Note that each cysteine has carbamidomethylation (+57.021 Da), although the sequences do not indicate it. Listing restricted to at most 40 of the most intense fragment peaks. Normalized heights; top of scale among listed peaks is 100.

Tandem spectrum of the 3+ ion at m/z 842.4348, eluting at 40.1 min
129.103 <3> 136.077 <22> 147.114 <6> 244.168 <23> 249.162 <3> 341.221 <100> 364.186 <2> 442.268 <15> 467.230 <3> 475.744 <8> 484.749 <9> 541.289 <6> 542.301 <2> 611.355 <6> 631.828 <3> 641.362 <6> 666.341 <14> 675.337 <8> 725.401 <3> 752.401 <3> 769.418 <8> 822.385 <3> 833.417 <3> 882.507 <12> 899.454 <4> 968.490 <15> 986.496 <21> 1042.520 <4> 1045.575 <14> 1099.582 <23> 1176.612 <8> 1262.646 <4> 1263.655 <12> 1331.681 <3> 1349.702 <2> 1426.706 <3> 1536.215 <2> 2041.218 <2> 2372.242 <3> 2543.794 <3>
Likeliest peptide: KGPQTVNSSSIYSMYLQQATPPK (0.99)
Mods: none
Molecular formula: C111H177N29O36S
Theoretical neutral mass: 2524.2632 Da
Backbone bonds with an ion: 15 of 22
Protein: Apoptosis-stimulating of p53 protein 1 (PPP1R13B, Q96KQ4)
Protein positions: 569-591
Species: Homo sapiens
Neutral mass: 2524.283 Da
Order taken from the database: K1-V6, Q18-A19
Peak annotations:
129.103 <3> [y1-H2O+] 136.077 <22> [imm. Y] 147.114 <6> [y1+] 244.168 <23> [y2+] 249.162 <3> [?] 341.221 <100> [y3+] 364.186 <2> [?] 442.268 <15> [y4+] 467.230 <3> [?] 475.744 <8> [?] 484.749 <9> [b10-H2O++] 541.289 <6> [b11-H2O++] 542.301 <2> [?] 611.355 <6> [b6+] 631.828 <3> [b12++] 641.362 <6> [y6+] 666.341 <14> [b13-H2O++] 675.337 <8> [b13++] 725.401 <3> [b7+] 752.401 <3> [y7-NH3+] 769.418 <8> [y7+] 822.385 <3> [b15++] 833.417 <3> [?] 882.507 <12> [y8+] 899.454 <4> [b9+] 968.490 <15> [b10-H2O+] 986.496 <21> [b10+] 1042.520 <4> [b19++] 1045.575 <14> [y9+] 1099.582 <23> [b11+] 1176.612 <8> [y10+] 1262.646 <4> [b12+] 1263.655 <12> [y11+] 1331.681 <3> [b13-H2O+] 1349.702 <2> [b13+] 1426.706 <3> [y12+] 1536.215 <2> [?] 2041.218 <2> [?] 2372.242 <3> [?] 2543.794 <3> [?]

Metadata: The sample originates from Homo sapiens. Proteins were cut into peptides with trypsin. The peptide ions were fragmented by HCD.